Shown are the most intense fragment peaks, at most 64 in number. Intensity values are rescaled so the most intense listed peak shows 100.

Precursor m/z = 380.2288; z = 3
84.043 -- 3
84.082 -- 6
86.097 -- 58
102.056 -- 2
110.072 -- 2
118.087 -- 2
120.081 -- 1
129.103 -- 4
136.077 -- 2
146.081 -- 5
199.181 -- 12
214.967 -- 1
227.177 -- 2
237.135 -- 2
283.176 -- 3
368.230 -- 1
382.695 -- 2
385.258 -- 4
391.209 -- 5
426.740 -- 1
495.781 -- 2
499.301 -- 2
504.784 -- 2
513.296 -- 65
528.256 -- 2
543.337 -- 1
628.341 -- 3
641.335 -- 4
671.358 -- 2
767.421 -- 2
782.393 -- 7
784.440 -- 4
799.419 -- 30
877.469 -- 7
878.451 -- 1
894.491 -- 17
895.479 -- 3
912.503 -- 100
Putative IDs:
1. ILQRENPRL | 99%
PTMs: none
Formula: C49H87N17O14
Monoisotopic mass: 1137.6618 Da
Intensity explained: 76%
Cleavages seen: 6 of 8
Source protein: Alpha-methylacyl-CoA racemase (AMACR, Q9UHK6)
Observed mass: 1137.665 Da
Order taken from the database: P7-L9
Annotated peaks: 385.258 [y3], 499.301 [y4], 628.341 [y5], 784.440 [y6], 912.503 [y7], 513.296 [y8++], 227.177 [b2], 368.230 [y3-NH3], 767.421 [y6-NH3], 894.491 [y7-H2O], 895.479 [y7-NH3], 504.784 [y8-NH3++], 495.781 [b8-NH3++], 199.181 [a2], 528.256 [QREN internal], 84.043 [Imm-E-H2O], 86.097 [Imm-L/I], 102.056 [Imm-E]

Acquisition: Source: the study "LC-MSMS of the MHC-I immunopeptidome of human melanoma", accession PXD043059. Sample from Homo sapiens. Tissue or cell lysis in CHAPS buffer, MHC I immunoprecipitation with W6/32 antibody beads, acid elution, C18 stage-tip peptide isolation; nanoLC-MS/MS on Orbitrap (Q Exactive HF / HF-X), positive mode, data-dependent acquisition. The sample: extract: MHC class I immunoprecipitated peptides. Take into account that no protease digestion was applied to these peptides.